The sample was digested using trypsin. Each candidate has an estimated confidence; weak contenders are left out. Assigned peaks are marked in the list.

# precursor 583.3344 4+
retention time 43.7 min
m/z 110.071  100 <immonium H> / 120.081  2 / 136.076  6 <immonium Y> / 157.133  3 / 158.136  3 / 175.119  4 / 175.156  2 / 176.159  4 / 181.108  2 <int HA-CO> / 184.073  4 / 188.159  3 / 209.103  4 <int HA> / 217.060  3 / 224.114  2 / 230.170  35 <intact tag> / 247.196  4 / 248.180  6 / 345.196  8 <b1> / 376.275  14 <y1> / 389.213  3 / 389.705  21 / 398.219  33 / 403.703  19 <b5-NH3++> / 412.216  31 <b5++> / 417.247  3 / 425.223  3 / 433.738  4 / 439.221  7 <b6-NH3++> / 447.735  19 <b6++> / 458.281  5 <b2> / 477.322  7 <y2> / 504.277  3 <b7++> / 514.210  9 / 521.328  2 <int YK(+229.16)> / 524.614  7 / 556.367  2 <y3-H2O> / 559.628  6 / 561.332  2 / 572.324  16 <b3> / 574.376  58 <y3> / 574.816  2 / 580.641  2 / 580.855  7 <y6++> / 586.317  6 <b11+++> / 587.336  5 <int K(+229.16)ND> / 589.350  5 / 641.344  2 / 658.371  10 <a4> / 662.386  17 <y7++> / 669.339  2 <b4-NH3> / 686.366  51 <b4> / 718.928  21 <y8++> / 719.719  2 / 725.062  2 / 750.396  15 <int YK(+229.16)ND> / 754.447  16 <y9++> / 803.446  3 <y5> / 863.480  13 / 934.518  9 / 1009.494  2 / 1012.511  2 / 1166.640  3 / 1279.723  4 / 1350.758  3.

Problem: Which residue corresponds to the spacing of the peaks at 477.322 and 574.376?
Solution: Measured gap 97.054 versus residue mass 97.053: a match to proline (P).

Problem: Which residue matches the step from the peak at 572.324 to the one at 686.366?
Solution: The residue mass of asparagine (N) is 114.043, which matches the gap of 114.042.

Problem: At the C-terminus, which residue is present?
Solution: Lysine, i.e. K.

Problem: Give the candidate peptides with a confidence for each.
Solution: (+229.16)-DLNNHAIYK(+229.16)NDPTK(+229.16)
Estimated confidence: 0.99
Next best: none found